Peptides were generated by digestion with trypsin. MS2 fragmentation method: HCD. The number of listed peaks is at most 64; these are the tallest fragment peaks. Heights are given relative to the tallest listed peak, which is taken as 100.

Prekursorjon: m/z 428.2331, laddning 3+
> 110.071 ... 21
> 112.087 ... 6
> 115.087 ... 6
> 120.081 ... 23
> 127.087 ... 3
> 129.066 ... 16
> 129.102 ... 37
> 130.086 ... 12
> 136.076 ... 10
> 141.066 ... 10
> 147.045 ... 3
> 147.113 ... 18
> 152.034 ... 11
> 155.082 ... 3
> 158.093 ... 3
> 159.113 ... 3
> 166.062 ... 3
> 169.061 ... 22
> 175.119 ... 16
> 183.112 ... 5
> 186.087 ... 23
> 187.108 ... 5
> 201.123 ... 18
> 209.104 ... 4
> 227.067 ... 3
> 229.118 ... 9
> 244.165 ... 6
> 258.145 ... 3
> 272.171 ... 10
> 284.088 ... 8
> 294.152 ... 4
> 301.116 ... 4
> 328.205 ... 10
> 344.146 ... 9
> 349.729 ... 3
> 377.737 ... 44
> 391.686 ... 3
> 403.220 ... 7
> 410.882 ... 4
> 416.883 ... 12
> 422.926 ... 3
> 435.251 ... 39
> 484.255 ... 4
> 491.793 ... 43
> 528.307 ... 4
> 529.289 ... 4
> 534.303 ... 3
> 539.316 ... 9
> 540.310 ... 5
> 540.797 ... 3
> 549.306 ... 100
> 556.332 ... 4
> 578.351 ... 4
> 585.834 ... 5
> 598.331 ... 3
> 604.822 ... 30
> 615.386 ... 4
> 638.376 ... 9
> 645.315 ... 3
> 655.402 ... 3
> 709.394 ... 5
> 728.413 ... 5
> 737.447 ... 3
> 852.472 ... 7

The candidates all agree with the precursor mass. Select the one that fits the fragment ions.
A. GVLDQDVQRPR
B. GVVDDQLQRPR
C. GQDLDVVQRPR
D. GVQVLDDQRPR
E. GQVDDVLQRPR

Answer: C, GQDLDVVQRPR. A count of matched b and y ions gives 5 for A, 3 for B, 11 for C, 3 for D and 5 for E.

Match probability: 0.99
Matched peaks: imm(R-NH3) 112.087, a2 158.093, b2-NH3 169.061, y1 175.119, b2 186.087, int. DL-CO 201.123, int. DL 229.118, y2 272.171, b3-NH3 284.088, b3 301.116, y5++ 328.205, int. DLD 344.146, y6++ 377.737, y7++ 435.251, y8++ 491.793, y9-NH3++ 540.797, y9++ 549.306, y4 556.332, y10-NH3++ 604.822, y5-NH3 638.376, y5 655.402, y6-NH3 737.447, y7-NH3 852.472